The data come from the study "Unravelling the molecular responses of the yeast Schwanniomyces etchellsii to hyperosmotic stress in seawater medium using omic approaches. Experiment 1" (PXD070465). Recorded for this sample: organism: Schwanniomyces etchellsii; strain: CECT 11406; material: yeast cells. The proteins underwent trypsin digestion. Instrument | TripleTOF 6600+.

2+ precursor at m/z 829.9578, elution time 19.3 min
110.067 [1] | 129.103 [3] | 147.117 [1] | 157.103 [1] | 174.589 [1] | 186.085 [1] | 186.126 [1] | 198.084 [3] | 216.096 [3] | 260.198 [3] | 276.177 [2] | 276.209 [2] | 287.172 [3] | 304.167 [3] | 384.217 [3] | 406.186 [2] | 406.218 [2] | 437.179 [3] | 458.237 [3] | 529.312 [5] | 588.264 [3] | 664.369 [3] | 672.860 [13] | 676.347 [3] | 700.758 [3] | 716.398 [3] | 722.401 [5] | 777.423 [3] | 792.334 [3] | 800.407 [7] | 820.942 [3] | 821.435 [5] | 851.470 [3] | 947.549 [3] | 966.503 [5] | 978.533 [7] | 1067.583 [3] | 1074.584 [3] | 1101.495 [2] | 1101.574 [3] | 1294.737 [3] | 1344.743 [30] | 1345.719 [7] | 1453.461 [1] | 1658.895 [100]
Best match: LNHKVTDLSLYDLK
Probability correct: 0.90
Modified residues: none
Formula: C75H123N19O23
Calculated monoisotopic mass: 1657.9039 Da
Error: -1.7 ppm
Intensity explained: 11%
Bond coverage: 5 of 13
Observed mass: 1657.901 Da
Residues whose order the peaks leave open: L1-N2, K4-V5, D7-D12, L13-K14
Ion assignments: 129.103 y1-H2O, 260.198 y2, 716.398 y12++, 820.942 precursor-H2O++, 821.435 precursor-NH3++, 966.503 y8, 1067.583 y9, 1294.737 y11